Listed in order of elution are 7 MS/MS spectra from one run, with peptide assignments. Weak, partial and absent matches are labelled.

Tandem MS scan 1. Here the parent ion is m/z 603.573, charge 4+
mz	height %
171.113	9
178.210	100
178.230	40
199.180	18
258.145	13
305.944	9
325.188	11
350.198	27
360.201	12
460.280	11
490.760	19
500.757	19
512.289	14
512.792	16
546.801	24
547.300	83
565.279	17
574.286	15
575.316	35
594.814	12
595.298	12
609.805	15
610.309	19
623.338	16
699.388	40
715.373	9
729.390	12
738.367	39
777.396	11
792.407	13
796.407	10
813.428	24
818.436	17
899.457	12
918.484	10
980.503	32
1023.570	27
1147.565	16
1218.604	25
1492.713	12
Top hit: VAPEEHPTLLTEAPLNPK(+114.04)ANR
Conf.: probable
Fragment annotation:
360.201 → y3
699.388 → y5
350.198 → y5^2
813.428 → y6
1023.570 → y8
512.289 → y8^2
715.373 → y18^3
171.113 → b2
594.814 → b11^2
796.407 → y6-NH3
325.188 → PLN internal
512.792 → y8^2 M+1

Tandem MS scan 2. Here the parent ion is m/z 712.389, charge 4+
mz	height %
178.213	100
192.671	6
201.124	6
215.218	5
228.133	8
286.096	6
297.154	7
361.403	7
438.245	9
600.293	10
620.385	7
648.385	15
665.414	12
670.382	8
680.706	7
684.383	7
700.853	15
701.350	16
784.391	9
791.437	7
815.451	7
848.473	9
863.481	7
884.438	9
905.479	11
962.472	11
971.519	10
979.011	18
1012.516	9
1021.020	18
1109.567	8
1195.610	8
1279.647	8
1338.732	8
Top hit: RPPSPIK(+114.04)FDLNEPLHLSFLQNAAK
Conf.: probable
Fragment annotation:
791.437 → y7
1338.732 → y12
905.479 → y16^2
979.011 → y17^2
438.245 → b4
648.385 → b6
815.451 → b20^3
201.124 → y2-NH3
620.385 → a6

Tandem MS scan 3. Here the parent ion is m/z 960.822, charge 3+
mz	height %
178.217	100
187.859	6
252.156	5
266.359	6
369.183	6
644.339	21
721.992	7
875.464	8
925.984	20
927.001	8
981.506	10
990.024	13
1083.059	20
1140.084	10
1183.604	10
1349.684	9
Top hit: LASDESLWQTLDLTGK(+114.04)NLHPDVTGR
Conf.: uncertain
Fragment annotation:
644.339 → y6
875.464 → y15^2
925.984 → y16^2
990.024 → y17^2
1083.059 → y18^2
981.506 → y17-NH3^2
369.183 → b4-H2O

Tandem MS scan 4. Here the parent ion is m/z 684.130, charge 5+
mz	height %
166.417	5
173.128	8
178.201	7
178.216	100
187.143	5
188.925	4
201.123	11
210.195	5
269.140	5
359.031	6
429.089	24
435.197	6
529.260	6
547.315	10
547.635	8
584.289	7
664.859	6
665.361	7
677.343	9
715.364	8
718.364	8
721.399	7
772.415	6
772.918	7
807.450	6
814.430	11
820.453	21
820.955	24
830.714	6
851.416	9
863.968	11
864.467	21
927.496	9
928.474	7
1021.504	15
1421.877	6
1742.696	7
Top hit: TALKEDGVLC(+57.02)C(+57.02)QGEC(+57.02)QWLHLDLIK(+114.04)EMR
Conf.: probable
Fragment annotation:
435.197 → y3
677.343 → y4
928.474 → y13^2
1021.504 → y15^2
830.714 → y18^3
715.364 → b7
814.430 → b8
772.415 → y5-H2O

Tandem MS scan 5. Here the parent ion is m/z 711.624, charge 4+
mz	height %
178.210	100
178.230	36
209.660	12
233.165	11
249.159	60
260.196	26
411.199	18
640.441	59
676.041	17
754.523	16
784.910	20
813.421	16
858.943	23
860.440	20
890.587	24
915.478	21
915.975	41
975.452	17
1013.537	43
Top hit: LYNQGK(+114.04)PVNFDDYGDIHIPAVILK
Conf.: probable
Fragment annotation:
260.196 → y2
640.441 → y6
890.587 → y8
784.910 → y14^2
1013.537 → y18^2
915.478 → b7
249.159 → a2

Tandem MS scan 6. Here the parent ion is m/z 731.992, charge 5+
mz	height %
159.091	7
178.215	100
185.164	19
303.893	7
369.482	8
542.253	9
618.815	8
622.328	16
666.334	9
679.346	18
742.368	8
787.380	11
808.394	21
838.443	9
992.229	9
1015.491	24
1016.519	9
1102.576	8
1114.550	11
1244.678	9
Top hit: VLDDGELLVQQTK(+114.04)NSDRTPLVSVLLEGPPHSGK
Conf.: uncertain
Fragment annotation:
622.328 → y6
679.346 → y7
808.394 → y8
742.368 → b7
185.164 → a2

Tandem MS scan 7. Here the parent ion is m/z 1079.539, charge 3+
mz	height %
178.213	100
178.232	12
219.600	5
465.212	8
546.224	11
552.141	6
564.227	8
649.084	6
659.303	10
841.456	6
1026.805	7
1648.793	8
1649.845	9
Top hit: (+42.01)-AEYGTLLQDLTNNITLEDLEQLK(+114.04)SAC(+57.02)K
Conf.: uncertain
Fragment annotation:
465.212 → y4
1648.793 → y13
564.227 → b5
546.224 → b5-H2O
659.303 → b6-H2O

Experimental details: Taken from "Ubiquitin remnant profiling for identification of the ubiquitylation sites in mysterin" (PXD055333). The material is from Homo sapiens. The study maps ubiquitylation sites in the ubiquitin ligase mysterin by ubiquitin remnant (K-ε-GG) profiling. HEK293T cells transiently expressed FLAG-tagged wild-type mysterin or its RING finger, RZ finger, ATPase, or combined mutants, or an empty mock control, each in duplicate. Sample conditions: strain: HEK293T; material: cells; genotype: mysterin RZ finger mutant (H4509A) overexpression; extract: K-ε-GG ubiquitin remnant peptide enrichment. The digest was prepared with trypsin. Data were collected with HCD fragmentation on Orbitrap Fusion Lumos.